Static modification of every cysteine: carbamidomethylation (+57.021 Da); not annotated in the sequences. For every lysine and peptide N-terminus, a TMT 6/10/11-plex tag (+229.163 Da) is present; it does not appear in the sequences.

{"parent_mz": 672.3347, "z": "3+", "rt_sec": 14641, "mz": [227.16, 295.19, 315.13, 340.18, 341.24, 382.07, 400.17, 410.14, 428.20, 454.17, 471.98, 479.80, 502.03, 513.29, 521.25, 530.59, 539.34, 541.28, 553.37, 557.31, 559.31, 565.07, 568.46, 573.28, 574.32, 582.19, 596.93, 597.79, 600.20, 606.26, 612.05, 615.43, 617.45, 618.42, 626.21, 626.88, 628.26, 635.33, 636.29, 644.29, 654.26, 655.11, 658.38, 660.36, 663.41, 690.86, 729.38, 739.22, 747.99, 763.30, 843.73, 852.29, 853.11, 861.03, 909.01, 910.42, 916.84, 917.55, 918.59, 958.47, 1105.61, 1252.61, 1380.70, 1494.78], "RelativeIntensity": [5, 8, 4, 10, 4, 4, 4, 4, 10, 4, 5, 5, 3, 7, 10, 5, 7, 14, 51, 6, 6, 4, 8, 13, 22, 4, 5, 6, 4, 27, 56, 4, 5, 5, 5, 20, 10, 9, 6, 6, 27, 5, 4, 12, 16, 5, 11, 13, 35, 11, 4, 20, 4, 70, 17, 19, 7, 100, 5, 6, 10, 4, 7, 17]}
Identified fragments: [(295.19, "y2"), (521.25, "y4"), (635.33, "y5"), (763.30, "y6"), (910.42, "y7"), (557.31, "b3"), (628.26, "b4"), (729.38, "b5"), (958.47, "b7"), (479.80, "b7(2+)"), (1105.61, "b8"), (553.37, "b8(2+)"), (1252.61, "b9"), (626.88, "b9(2+)"), (1380.70, "b10"), (690.86, "b10(2+)"), (1494.78, "b11"), (747.99, "b11(2+)"), (861.03, "b13(2+)"), (917.55, "b14(2+)"), (539.34, "b3-H2O")]
Candidate: LDVATDNFFQNPELY (90%)
Calculated monoisotopic mass: 2013.9887 Da
Mass error: -3.2 ppm
Intensity explained: 51%
Observed mass: 2013.982 Da
Cleavage: one end was not made by the enzyme

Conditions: The sample analysed here came from Rattus norvegicus. Sample details: strain: Han Wistar (RjHan:WI); time: 12 weeks on diet; diet: CDAA and CSAA animals mixed in one TMT plex. The proteins were cleaved with trypsin. Note that the data were acquired on Orbitrap Fusion Lumos with CID fragmentation. Fragment tolerance: 0.5 m/z.